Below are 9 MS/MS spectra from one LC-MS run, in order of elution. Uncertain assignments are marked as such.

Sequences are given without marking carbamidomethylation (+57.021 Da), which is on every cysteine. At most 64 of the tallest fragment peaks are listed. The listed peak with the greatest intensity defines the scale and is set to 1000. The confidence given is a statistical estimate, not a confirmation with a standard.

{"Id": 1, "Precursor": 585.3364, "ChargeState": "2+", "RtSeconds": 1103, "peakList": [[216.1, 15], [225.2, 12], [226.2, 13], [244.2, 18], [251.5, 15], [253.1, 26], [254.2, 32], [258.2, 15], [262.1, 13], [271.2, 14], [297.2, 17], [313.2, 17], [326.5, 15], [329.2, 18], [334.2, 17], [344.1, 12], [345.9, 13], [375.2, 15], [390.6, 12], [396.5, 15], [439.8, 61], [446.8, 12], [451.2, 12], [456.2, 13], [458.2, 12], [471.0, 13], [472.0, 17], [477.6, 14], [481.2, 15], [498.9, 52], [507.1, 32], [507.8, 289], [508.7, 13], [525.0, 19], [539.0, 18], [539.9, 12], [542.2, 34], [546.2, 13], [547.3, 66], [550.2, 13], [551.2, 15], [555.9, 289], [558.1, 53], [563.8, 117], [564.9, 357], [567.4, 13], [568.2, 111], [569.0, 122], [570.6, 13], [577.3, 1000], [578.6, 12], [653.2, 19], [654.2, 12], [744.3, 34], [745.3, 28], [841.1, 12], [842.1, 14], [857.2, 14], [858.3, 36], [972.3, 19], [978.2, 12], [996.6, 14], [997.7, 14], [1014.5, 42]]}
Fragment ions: nothing assigned
Putative IDs: not identified

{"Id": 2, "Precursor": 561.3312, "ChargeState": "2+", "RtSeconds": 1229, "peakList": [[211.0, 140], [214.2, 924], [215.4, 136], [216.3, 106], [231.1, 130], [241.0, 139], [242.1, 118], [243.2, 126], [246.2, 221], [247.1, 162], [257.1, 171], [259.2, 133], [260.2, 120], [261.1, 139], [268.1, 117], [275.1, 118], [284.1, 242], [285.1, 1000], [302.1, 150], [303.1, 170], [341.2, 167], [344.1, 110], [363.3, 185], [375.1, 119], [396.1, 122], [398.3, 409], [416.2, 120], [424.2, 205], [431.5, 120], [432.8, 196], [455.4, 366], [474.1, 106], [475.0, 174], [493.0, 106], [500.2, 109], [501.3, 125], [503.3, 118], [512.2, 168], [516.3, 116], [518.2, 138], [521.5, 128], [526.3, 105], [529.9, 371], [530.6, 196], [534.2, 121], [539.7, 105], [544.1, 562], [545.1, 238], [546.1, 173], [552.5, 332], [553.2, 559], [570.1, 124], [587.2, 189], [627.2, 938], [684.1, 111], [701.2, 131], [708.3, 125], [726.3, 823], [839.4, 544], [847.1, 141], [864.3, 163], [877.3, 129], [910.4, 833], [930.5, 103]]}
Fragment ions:
b2-NH3 211.0
y2 246.2
b3 341.2
y3 375.1
b4 398.3
y4 474.1
precursor-H2O^2 552.5
precursor-NH3^2 553.2
y5 587.2
b9-NH3 930.5
Putative IDs:
#1 ARIGHIVEAR, probability 0.80
#2 something unlisted, probability 0.20

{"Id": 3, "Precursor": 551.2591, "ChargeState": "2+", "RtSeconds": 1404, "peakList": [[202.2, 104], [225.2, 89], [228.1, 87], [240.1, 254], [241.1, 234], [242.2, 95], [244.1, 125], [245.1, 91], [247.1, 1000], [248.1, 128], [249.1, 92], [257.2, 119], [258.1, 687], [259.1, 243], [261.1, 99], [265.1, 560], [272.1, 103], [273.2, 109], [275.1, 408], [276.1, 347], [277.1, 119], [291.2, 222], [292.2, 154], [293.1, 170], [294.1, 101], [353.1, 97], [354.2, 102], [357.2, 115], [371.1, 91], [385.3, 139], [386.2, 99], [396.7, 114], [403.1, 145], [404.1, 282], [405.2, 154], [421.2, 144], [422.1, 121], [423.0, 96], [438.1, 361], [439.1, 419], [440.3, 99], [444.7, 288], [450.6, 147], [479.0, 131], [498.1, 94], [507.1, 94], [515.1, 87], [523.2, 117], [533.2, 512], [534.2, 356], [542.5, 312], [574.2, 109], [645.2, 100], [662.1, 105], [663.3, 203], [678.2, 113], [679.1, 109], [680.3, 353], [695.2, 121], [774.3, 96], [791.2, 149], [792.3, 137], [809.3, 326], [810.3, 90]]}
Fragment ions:
a2 265.1
b2-H2O 275.1
b2 293.1
b3-H2O 403.1
b3-NH3 404.1
b3 421.2
precursor-H2O^2 542.5
b5-H2O 695.2
y6 809.3
y6 isotope 810.3
Putative IDs:
#1 EYQEYIEK, probability 0.45
#2 something unlisted, probability 0.55

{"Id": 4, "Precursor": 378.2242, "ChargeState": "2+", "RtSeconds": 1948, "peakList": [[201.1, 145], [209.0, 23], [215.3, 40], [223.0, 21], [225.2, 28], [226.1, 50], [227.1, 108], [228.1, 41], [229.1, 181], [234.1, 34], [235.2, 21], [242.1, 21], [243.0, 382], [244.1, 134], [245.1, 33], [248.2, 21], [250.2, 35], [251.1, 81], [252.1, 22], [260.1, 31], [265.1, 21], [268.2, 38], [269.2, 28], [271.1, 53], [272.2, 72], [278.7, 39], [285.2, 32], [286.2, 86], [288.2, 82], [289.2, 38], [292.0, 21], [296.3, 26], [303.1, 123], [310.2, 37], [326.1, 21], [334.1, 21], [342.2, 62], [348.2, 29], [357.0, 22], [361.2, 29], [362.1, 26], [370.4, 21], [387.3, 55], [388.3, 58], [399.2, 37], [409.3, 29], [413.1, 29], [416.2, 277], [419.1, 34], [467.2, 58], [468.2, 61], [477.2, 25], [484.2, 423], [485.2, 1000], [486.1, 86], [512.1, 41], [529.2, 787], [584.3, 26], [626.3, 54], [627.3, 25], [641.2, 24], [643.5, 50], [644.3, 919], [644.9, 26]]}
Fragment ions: nothing assigned
Putative IDs: no reliable match

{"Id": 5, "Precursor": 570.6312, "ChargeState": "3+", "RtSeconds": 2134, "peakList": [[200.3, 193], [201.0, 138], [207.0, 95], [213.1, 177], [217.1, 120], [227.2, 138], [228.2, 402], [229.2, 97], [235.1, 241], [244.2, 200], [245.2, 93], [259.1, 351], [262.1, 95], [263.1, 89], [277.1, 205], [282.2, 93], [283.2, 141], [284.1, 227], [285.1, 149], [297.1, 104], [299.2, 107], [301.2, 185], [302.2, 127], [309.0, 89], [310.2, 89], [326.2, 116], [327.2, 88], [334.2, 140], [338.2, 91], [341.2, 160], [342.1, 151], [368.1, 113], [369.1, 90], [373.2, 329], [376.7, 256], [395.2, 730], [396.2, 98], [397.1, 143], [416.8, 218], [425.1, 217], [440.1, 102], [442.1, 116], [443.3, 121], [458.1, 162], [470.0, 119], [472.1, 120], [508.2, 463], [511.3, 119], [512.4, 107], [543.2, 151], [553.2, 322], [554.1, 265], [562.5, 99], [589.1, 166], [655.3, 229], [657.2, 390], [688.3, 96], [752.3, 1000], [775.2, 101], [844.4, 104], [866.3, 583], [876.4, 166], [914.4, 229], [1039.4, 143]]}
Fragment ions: nothing assigned
Putative IDs: no confident match

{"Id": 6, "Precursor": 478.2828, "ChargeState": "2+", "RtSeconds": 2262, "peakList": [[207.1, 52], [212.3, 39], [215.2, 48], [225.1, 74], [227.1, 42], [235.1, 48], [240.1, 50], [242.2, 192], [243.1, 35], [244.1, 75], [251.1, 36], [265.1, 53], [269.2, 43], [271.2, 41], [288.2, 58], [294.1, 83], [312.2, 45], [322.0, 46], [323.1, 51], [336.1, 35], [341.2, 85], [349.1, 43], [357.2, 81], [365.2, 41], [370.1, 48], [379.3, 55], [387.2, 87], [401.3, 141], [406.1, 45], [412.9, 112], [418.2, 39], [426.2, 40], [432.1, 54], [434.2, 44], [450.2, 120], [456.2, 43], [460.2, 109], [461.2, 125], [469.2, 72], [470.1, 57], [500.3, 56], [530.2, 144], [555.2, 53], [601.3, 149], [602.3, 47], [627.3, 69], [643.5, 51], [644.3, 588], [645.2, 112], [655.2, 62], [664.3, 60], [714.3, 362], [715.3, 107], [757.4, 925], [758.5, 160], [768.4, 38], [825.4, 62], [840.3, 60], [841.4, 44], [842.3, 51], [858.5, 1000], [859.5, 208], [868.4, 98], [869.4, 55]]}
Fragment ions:
b2-NH3 225.1
b2 242.2
y3 387.2
y7-H2O^2 412.9
b4 456.2
y4 500.3
y5 601.3
y5 isotope 602.3
y6 714.3
y6 isotope 715.3
y7-NH3 825.4
Putative IDs:
#1 IQLTLPDR, probability 0.80
#2 something unlisted, probability 0.20

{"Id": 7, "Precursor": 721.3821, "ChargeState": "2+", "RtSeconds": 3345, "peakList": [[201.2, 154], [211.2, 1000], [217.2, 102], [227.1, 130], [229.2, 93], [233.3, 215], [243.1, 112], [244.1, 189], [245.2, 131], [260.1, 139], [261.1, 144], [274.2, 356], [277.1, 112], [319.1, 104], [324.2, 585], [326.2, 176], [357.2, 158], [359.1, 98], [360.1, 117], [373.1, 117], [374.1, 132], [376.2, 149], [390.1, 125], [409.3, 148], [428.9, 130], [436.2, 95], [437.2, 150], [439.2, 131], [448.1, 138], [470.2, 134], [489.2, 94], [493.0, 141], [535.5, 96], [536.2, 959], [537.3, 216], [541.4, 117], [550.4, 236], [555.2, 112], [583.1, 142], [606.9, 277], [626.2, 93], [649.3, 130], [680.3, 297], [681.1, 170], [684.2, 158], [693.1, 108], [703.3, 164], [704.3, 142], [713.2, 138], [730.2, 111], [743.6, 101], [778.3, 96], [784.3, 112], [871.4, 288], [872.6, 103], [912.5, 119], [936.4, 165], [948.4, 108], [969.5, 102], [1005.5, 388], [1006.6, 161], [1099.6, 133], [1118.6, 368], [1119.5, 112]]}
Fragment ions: nothing assigned
Putative IDs: not identified

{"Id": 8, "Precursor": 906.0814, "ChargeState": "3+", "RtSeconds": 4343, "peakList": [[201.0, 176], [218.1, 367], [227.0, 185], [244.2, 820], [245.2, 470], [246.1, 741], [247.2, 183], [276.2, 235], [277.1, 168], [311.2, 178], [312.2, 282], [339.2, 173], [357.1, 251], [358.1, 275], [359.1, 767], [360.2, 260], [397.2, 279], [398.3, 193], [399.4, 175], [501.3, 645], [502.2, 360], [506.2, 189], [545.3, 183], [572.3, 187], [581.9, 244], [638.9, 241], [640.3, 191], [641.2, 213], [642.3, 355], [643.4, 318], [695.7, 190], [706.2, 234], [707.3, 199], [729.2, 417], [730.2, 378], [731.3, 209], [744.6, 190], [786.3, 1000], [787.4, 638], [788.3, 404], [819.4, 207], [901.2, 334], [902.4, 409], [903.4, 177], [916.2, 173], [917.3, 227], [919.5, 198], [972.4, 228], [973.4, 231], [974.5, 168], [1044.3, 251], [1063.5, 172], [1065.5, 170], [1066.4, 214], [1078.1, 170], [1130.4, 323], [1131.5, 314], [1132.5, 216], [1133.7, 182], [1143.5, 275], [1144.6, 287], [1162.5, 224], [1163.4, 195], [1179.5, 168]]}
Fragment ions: nothing assigned
Putative IDs: no reliable match

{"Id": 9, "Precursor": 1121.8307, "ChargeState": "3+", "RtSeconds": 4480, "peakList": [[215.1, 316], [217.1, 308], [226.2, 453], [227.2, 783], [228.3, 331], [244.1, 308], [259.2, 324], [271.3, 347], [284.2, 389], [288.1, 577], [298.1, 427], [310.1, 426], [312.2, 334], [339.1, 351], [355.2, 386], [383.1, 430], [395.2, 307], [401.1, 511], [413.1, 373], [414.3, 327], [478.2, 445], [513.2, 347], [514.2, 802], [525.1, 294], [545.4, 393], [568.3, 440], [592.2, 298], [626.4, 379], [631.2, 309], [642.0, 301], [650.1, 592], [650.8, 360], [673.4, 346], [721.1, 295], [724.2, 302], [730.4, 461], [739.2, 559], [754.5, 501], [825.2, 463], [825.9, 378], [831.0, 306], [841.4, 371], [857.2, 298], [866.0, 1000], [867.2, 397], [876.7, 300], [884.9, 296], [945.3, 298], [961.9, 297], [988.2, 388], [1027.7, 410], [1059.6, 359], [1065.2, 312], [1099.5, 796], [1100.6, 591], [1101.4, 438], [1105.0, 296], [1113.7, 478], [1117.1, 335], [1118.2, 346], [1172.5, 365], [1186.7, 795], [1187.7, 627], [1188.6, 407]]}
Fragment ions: nothing assigned
Putative IDs: no peptide assigned

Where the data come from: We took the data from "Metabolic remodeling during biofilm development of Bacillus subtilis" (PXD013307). The origin of the sample is Bacillus subtilis subsp. subtilis NCIB 3610 = ATCC 6051 = DSM 10. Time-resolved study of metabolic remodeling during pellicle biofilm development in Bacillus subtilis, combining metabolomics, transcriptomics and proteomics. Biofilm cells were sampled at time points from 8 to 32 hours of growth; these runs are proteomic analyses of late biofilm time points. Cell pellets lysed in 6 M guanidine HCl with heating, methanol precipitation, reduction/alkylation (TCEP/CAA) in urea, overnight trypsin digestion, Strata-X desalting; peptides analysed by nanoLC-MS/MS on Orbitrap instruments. Recorded for this sample: strain: NCIB 3610; material: pellicle biofilm cells; time: 28 h. Protein cleavage by trypsin. Fragmentation was done with HCD. Fragment m/z values are accurate only to about 0.5.